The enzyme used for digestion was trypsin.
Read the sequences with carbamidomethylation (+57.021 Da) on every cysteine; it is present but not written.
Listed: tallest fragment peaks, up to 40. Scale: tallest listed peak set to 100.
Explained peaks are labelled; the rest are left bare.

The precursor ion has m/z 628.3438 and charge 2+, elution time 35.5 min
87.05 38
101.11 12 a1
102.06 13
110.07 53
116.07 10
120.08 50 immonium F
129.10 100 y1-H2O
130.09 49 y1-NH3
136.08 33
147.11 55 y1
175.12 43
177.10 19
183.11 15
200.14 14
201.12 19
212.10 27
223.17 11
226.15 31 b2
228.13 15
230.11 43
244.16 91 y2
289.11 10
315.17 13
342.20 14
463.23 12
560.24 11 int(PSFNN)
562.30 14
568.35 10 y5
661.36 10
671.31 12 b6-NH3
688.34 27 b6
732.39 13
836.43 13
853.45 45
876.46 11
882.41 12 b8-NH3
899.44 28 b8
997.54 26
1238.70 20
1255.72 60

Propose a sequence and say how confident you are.
KPSFNNPNIPK
Est. probability: 99%
Not ruled out: nothing close

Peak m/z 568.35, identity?
m/z 568.35, ion y5, the last 5 residues (PNIPK), charge 1+.

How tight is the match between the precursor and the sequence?
Using the theoretical m/z of 628.3433, one obtains an error of +0.8 ppm.

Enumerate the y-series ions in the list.
y1, y2 and y5.

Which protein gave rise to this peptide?
SmIrV1 protein (Q04702), residues 33 to 43.